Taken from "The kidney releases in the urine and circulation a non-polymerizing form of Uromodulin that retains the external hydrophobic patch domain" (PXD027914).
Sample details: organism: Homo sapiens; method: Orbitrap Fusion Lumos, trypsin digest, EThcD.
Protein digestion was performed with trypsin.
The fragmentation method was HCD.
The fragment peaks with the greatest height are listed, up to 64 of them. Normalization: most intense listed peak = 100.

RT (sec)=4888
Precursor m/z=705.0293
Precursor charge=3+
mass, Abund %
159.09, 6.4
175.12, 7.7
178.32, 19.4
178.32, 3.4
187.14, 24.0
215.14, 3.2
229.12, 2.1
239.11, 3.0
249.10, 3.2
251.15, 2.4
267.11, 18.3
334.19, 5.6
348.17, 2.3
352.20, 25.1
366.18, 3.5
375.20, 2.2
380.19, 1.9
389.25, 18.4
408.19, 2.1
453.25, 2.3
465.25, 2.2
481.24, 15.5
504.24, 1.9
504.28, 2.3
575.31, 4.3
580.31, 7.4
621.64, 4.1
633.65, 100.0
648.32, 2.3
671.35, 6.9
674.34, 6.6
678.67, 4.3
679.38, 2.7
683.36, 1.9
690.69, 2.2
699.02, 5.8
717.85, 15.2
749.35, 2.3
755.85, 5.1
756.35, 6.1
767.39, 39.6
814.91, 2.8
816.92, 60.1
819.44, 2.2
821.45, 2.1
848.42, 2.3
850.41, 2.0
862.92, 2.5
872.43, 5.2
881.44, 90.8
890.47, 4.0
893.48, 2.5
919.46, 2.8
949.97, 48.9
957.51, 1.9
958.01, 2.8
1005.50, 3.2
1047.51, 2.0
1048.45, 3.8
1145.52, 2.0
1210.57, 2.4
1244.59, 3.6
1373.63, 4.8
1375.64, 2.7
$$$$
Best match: TLHEVVSGERDALMADITR (99%)
Elemental formula: C88H149N27O31S
Theoretical neutral mass: 2112.0634 Da
Cleavages seen: 15 of 18
Order not shown by the fragments: G8-R10, L13-M14
Peak assignments: 175.12: y1, 389.25: y3, 504.28: y4, 575.31: y5, 819.44: y7, 890.47: y8, 1005.50: y9, 674.34: y12^2, 717.85: y13^2, 767.39: y14^2, 816.92: y15^2, 881.44: y16^2, 949.97: y17^2, 633.65: y17^3, 671.35: y18^3, 215.14: b2, 352.20: b3, 481.24: b4, 580.31: b5, 679.38: b6, 862.92: b16^2, 919.46: b17^2, 872.43: y16-18^2, 334.19: b3-18, 187.14: a2, 453.25: a4, 699.02: parent-18^3, 229.12: int EV, 239.11: int HE-28, 249.10: int HE-18, 251.15: int LH, 267.11: int HE, 348.17: int HEV-18, 366.18: int HEV, 380.19: int LHE, 465.25: int HEVV